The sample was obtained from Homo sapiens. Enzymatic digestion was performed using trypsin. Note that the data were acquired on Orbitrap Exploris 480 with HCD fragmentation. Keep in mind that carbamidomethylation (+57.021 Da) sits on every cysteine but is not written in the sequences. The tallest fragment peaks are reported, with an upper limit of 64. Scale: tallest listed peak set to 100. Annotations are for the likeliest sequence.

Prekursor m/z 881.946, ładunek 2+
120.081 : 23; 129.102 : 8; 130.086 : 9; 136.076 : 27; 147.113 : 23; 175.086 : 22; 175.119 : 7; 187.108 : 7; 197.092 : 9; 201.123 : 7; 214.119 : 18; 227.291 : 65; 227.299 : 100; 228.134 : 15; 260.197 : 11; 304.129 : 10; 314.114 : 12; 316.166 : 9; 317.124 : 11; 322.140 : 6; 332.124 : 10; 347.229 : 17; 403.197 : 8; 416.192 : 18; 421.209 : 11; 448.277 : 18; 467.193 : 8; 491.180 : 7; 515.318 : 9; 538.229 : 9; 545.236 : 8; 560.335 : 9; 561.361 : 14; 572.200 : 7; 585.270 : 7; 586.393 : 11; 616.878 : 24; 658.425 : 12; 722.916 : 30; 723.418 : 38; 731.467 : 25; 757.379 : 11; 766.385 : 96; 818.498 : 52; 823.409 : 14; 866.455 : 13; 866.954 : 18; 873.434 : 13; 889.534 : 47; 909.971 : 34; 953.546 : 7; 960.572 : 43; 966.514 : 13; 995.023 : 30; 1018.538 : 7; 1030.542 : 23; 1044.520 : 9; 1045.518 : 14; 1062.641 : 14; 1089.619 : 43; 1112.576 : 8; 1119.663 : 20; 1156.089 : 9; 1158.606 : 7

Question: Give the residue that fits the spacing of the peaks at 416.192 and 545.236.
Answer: The observed gap, 129.044, agrees with the residue mass of glutamate (E), 129.043.

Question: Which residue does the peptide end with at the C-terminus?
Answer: Lysine, K.

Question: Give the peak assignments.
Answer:
- y1 +K, 147.113
- y2 +L, 260.197
- y3 +S, 347.229
- y4 +T, 448.277
- y5 +L, 561.361
- y7 +GL, 731.467
- y8 +S, 818.498
- y9 +A, 889.534
- y10 +A, 960.572
- y11 +E, 1089.619
- b2 +VN, 214.119
- b3 +W(+15.99), 416.192
- b4 +E, 545.236
- y1-H2O, 129.102
- y1-NH3, 130.086
- y14-H2O++, 766.385
- y15-H2O++, 823.409
- b2-NH3, 197.092
- prec-NH3++, 873.434

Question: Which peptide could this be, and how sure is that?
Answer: VNW(+15.99)EEEAASGLLTSLK, 0.90

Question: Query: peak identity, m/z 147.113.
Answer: At m/z 147.113 the ion is y1, which denotes the last residue (K), charge 1+.

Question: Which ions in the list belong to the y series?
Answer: y1, y2, y3, y4, y5, y7, y8, y9, y10 and y11.